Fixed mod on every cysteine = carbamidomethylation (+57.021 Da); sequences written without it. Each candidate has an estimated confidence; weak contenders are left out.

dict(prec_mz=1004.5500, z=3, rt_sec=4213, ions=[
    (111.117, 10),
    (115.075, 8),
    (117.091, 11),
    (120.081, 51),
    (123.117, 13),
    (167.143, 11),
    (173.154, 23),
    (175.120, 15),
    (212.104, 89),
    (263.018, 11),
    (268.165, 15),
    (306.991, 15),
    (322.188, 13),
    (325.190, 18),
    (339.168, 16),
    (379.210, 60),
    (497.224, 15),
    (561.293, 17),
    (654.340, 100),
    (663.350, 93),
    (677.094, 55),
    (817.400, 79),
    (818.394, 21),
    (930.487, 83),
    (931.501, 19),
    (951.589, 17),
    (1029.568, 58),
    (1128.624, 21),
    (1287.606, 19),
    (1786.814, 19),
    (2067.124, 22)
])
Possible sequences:
- (pyro)-QNLPNLMNLIATIFVFAVVIYFQGFR: 90%
Mods: cyclisation to pyroglutamate on the N-terminus
Calculated mass: 3010.6143 Da
Precursor mass error: +4.6 ppm
Protein's organism: Homo sapiens
Order not shown by the fragments: Q1-L3, P4-L6, M7-A17, F22-Q23
Ions assigned:
120.081  imm F
175.120  y1
212.104  internal PN
322.188  y2
325.190  internal NLP
339.168  b3
379.210  y3
654.340  y5
663.350  b6
817.400  y6
930.487  y7
1128.624  y9

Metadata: Organism(s): Homo sapiens. Digestion was done with trypsin. Fragmentation: HCD.